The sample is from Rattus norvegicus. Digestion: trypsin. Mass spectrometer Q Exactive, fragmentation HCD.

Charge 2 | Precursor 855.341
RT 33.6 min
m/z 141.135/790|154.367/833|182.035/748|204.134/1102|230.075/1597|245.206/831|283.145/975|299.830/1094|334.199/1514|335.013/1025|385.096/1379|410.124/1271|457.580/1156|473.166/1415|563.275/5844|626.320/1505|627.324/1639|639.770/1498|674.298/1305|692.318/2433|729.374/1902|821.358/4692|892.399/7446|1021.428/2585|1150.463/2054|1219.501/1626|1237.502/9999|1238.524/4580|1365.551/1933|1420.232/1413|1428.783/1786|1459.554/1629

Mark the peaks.
204.13 [y2], 563.28 [y6], 692.32 [y7], 821.36 [y8], 892.40 [y9], 1021.43 [y10], 1150.46 [y11], 1237.50 [y12], 1365.55 [y14], 230.08 [b2], 473.17 [b5], 674.30 [y7-H2O], 1219.50 [y12-H2O], 385.10 [b4-NH3]

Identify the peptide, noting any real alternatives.
DNDGASEEAEESGSQGK
Estimated probability: 0.99
Other possibilities: none found

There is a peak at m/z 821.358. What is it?
The signal at m/z 821.358 is annotated y8: the last 8 residues (EESGSQGK), charge 1+.

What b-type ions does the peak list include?
b2 and b5.

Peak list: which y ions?
y2, y6, y7, y8, y9, y10, y11, y12 and y14.